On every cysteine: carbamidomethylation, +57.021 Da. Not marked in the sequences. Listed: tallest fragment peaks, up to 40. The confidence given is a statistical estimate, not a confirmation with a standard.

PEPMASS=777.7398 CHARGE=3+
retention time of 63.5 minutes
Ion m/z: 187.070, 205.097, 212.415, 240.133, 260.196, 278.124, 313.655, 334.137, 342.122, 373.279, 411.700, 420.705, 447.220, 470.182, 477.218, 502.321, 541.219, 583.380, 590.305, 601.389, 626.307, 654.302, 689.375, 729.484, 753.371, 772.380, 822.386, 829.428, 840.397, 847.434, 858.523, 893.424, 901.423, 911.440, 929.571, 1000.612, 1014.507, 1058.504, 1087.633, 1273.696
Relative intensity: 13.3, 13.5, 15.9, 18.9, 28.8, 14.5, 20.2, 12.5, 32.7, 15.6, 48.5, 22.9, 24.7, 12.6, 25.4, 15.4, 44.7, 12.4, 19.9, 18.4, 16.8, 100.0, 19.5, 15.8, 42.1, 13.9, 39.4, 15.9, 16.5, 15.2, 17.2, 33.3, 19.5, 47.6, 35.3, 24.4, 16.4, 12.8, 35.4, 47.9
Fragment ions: y2 260.196, y3 373.279, y4 502.321, y5 601.389, y6 729.484, y7 858.523, y8 929.571, y9 1000.612, y10 1087.633, y12 1273.696, b3 342.122, b5 470.182, b6 541.219, b7 654.302, b8 753.371, b9 840.397, b9²⁺ 420.705, b10 911.440, b11 1058.504, y5-H2O 583.380, b3-CH4SO 278.124, b6-CH4SO 477.218, b7-CH4SO 590.305, b8-CH4SO 689.375, b9-H2O 822.386, b9-H2O²⁺ 411.700, b10-CH4SO 847.434, b10-H2O 893.424, b10-H2O²⁺ 447.220, a7 626.307, int. GE 187.070, int. FG 205.097, int. FGE 334.137
Best hit: M[Oxidation]GHAGAIVSAFGESAAEKVEILK
Chance of being right: 99%
PTMs: oxidation on M1 | Theoretical neutral mass: 2330.1940 Da | Mass error: +1.5 ppm | Explained intensity: 88% | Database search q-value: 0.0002 | Observed mass: 2330.198 Da

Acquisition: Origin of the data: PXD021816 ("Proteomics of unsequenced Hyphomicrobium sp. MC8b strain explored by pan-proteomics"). This one is from Hyphomicrobium sp. MC8b. Sample details: strain: MC8b; material: cells; medium: mineral minimal medium; time: exponential phase; genome: PRJEB40967. The digestion used trypsin. MS used: Q Exactive HF.